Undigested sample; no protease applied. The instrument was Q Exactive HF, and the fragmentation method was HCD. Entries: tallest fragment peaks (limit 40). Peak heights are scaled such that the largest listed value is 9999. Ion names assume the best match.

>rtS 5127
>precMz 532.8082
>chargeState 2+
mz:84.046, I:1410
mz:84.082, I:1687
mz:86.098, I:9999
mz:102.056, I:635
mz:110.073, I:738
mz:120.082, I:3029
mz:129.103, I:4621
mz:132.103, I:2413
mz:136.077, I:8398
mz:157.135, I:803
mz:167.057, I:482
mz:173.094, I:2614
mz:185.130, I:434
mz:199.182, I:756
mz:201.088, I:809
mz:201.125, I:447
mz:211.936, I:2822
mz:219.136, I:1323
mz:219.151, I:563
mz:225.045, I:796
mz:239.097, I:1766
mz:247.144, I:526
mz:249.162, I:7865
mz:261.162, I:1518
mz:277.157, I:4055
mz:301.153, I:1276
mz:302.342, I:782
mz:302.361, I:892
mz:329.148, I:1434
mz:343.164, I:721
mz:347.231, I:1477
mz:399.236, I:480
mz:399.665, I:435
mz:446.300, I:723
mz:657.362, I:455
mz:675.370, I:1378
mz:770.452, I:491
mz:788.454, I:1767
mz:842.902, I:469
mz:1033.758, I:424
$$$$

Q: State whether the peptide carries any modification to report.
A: The answer is no.

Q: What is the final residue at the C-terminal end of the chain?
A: Leucine or isoleucine, i.e. L/I.

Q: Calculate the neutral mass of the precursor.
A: The value is 1063.602 Da, the product of (m/z − 1.00728) and 2.

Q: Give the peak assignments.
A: y1 +L at 132.103; y2 +S at 219.136; y3 +K at 347.231; y4 +V at 446.300; y7 +GGD at 675.370; y8 +I at 788.454; b2 +YL at 277.157; y2-H2O at 201.125; y7-H2O at 657.362; y8-H2O at 770.452; a2 at 249.162; int. GGDV at 329.148; int. IGGD at 343.164; Imm-K-NH3 at 84.082; Imm-L/I at 86.098; Imm-Y at 136.077

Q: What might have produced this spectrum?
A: YLIGGDVKSL - 99%

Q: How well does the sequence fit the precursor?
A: Expected m/z 532.8030; deviation +9.8 ppm.